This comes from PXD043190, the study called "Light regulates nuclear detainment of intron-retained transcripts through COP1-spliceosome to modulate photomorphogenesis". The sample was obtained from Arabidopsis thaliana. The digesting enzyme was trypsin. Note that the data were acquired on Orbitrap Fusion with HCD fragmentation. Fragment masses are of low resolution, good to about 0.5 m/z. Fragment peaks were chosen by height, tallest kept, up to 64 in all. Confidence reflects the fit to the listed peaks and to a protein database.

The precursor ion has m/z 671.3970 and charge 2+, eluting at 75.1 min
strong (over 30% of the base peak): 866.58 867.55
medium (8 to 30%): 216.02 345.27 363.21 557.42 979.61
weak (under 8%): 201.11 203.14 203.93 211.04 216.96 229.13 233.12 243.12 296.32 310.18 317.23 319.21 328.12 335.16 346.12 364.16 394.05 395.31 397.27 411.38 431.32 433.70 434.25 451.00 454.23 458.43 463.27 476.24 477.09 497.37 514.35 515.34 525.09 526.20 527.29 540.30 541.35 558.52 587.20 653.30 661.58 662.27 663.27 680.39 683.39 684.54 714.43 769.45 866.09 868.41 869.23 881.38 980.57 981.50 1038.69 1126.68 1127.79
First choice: NTFLPVLPALTR (probable, 90%)
Matched intensity: 66%
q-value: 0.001
Source protein: Gls protein (DUF810) (At2g20010, Q9SL80)
Species: Arabidopsis thaliana
Order not shown by the fragments: N1-T2, P5-L7, P8-R12
Interpreted peaks: 216.02 = b2, 335.16 = a3, 345.27 = b3-H2O, 363.21 = b3, 364.16 = b3 M+1, 476.24 = b4, 540.30 = y5-NH3, 557.42 = y5, 558.52 = y5 M+1, 866.58 = y8, 867.55 = y8 M+1, 979.61 = y9, 980.57 = y9 M+1, 1038.69 = a10, 1126.68 = y10, 1127.79 = y10 M+1